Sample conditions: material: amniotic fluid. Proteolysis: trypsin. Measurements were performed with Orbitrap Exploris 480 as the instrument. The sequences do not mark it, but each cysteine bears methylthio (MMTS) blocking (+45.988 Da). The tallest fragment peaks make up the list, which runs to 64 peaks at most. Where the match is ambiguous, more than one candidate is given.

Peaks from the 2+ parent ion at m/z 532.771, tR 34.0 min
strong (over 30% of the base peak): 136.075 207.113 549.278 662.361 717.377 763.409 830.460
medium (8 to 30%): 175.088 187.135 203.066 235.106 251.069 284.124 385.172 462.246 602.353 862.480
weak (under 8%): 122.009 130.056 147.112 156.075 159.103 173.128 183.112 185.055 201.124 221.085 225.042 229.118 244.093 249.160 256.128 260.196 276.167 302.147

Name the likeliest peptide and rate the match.
DSVTISWTR
Reliability: high

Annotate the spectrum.
y6+ 763.409, y4+ 549.278, y5+ 662.361, y7+ 862.480, b3-H2O+ 284.124, b4-H2O+ 385.172, b2+ 203.066, y3+ 462.246, int VT 201.124, int VT-H2O 183.112, b2-H2O+ 185.055, int VT-CO 173.128, y2+ 276.167

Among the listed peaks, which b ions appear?
b2.

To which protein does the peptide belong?
Immunoglobulin heavy constant mu (IGHM, P01871), residues 253 to 261; the same sequence is also encoded elsewhere (other genes: 1).

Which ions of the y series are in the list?
y2, y3, y4, y5, y6 and y7.

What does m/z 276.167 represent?
Peak m/z 276.167 -> y2+: the last 2 residues (TR), charge 1+.